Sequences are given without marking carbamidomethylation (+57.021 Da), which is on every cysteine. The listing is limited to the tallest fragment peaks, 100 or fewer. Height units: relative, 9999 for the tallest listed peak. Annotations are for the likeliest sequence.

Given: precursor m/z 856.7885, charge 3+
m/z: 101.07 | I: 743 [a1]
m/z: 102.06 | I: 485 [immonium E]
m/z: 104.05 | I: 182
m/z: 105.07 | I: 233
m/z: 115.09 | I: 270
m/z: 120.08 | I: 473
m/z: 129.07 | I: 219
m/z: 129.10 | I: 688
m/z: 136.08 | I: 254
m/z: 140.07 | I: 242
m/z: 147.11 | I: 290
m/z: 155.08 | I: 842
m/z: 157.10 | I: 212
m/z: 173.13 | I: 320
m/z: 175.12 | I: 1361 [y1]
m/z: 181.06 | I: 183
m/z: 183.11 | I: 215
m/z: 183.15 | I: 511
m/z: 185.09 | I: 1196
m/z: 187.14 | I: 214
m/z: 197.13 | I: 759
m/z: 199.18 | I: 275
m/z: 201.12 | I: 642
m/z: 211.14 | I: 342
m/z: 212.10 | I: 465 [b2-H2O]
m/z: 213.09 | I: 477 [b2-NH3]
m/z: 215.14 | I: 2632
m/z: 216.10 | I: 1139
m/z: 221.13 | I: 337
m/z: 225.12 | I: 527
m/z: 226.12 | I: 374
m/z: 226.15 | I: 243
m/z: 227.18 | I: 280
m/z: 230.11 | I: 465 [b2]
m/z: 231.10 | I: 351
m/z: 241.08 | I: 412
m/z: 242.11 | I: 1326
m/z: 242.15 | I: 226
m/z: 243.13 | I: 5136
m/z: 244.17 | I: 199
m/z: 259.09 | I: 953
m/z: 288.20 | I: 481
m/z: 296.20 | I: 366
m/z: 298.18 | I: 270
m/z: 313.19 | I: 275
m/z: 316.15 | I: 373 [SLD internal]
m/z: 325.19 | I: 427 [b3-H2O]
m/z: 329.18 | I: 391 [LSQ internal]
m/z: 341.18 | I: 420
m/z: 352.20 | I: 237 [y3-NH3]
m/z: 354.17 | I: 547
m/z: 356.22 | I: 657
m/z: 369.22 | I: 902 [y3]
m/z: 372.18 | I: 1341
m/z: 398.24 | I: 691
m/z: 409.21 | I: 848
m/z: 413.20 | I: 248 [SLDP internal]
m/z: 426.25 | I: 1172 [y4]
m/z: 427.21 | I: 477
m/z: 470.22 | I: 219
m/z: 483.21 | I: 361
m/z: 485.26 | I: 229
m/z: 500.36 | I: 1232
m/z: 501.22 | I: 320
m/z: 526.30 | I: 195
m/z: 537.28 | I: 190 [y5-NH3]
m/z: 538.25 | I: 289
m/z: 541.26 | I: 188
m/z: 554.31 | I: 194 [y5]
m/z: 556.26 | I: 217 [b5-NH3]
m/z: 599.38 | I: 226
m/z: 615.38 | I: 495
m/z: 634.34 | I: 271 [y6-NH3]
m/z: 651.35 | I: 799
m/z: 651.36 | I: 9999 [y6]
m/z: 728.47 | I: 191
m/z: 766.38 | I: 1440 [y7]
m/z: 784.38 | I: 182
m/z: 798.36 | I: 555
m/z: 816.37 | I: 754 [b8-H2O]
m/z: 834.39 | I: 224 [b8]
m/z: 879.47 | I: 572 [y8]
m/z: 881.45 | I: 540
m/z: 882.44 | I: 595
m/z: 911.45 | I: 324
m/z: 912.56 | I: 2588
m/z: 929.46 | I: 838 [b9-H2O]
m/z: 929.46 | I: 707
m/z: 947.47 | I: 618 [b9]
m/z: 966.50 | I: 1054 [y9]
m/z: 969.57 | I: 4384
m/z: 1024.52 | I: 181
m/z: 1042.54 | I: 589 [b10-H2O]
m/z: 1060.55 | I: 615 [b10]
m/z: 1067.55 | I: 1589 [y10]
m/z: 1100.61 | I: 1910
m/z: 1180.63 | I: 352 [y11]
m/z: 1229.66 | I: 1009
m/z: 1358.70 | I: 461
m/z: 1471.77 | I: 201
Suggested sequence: QTITESSSLLLSQLTSLDPQGPPR
P(correct): 99%
Mods: none; Molecular formula: C110H186N30O40; Error: -0.2 ppm; Cleavages seen: 14 of 23; Neutral mass: 2567.344 Da

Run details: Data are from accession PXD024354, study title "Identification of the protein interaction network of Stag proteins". Species: Homo sapiens. Recorded for this sample: strain: HCT116 RAD21-mAID-mClover OsTIR1; material: chromatin-bound protein immunoprecipitate. enzyme=trypsin. These spectra were measured on Q Exactive. Fragments with a clear isotope pattern were recalculated as singly charged ions.